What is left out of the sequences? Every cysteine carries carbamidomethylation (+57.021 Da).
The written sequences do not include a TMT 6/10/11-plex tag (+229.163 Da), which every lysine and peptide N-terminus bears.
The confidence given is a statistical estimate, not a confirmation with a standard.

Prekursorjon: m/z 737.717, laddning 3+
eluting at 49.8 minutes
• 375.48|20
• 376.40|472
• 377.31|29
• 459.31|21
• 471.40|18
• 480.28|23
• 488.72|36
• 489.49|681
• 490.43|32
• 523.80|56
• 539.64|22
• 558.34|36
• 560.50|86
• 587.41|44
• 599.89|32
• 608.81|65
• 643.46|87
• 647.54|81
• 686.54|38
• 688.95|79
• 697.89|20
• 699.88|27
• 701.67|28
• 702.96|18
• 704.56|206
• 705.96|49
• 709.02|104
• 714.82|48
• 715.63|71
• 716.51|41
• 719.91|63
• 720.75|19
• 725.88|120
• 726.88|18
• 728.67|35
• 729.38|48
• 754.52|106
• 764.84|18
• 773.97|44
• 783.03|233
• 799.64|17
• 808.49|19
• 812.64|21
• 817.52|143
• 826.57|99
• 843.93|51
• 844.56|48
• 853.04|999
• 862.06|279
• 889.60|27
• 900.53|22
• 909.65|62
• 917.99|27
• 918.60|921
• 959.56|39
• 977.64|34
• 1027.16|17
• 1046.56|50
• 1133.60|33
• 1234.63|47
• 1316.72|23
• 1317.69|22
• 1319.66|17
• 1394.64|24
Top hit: ASAQQEN[+0.9840]SSTCIGSAIK, probability 0.90; else ASAQQ[+0.9840]ENSSTCIGSAIK, probability 0.05
Same sequence; the site is what is uncertain.
Matched intensity: 82%
Cleavages seen: 14 of 16
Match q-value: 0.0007
Organism: Homo sapiens
Measured neutral mass: 2210.129 Da
Assignments (top candidate):
376.40 → y1
489.49 → y2
560.50 → y3
647.54 → y4
704.56 → y5
977.64 → y7
459.31 → b3
587.41 → b4
715.63 → b5
844.56 → b6
959.56 → b7
1046.56 → b8
523.80 → b8^2+
1133.60 → b9
1234.63 → b10
1394.64 → b11
754.52 → b12^2+
783.03 → b13^2+
862.06 → b15^2+
918.60 → b16^2+
471.40 → y2-H2O
686.54 → y5-H2O
558.34 → b9-H2O^2+
688.95 → b11-H2O^2+
773.97 → b13-H2O^2+
853.04 → b15-H2O^2+
909.65 → b16-H2O^2+
817.52 → y6 or b14-H2O^2+
826.57 → b6-H2O or b14^2+
377.31 → y1 M+1
490.43 → y2 M+1
716.51 → b5 M+1

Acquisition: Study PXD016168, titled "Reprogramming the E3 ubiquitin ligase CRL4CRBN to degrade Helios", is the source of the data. Sample origin: Homo sapiens. Conditions of this sample: run type: fraction series; strain: Jurkat; material: cells; health: T-cell acute lymphoblastic leukemia cell line; time: 4 hours; tmt channels: vehicle (DMSO) x3, ALV1 1 µM, ALV2 1 µM; fraction: 9. Digestion: trypsin. Fragmentation: CID; instrument: Orbitrap Fusion Lumos. Low-resolution MS/MS; allow 0.5 m/z on fragment masses.